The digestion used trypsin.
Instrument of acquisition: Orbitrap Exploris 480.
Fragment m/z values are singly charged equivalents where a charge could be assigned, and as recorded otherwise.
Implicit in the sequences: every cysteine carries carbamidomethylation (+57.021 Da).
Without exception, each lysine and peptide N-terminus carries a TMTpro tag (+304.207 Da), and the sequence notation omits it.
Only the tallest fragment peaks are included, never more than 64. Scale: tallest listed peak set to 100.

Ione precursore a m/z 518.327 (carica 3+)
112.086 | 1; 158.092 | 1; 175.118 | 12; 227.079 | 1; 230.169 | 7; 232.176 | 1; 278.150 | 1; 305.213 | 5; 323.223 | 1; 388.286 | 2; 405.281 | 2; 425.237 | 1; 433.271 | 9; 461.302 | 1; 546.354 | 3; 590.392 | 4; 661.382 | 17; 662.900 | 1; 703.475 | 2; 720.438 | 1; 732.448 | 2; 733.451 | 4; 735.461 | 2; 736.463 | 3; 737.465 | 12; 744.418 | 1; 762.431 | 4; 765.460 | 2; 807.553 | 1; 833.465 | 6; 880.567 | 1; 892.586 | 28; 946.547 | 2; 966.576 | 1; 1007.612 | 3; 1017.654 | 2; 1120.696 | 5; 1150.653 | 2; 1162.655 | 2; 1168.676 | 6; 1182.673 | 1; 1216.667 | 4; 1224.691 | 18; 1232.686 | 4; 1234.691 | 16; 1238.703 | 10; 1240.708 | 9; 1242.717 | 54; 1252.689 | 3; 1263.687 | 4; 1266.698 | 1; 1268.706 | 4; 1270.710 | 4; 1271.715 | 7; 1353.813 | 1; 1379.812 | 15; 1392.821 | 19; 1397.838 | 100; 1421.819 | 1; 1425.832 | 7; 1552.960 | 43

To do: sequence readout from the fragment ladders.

The 3+ precursor ion, m/z 518.327, has neutral mass 1551.959 Da.

For the y series, read from the C-terminus and start from water plus a proton (19.018):
y1 175.118: +156.100 = R
y 892.586: +717.468 = a stretch of undetermined residues
y 1007.612: +115.026 = D
y 1120.696: +113.084 = L/I
Gap from the last y ion to MH+: 432.27 = Q with the terminal +304.21

The b ladder begins at 1.007 (a proton) and is read from the N-terminus:
b1 433.271: +432.264 = Q with the terminal +304.21
b2 546.354: +113.083 = L/I
b3 661.382: +115.028 = D
b4 762.431: +101.049 = T
b5 833.465: +71.034 = A
b6 946.547: +113.082 = L/I
What remains between the final b ion and the whole peptide (MH+, less water)? 588.41 = possibly K(+304.21) + R (order not shown)

From b 946.547, y 175.118 and the neutral mass: 432.31 = K(+304.21)

QLDTAIKR is the matched peptide, and its calculated mass is 1551.959 Da. The masses do not tell L from I, so that choice is not read from the ladders.

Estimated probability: 99%
Ions assigned:
1552.960,precursor
892.586,y5
661.382,b3
175.118,y1
433.271,b1
833.465,b5
1120.696,y7
305.213,whole tag
590.392,y2-NH3
762.431,b4
1007.612,y6
546.354,b2
946.547,b6
703.475,y3-NH3
158.092,y1-NH3
744.418,b4-H2O
112.086,imm R-NH3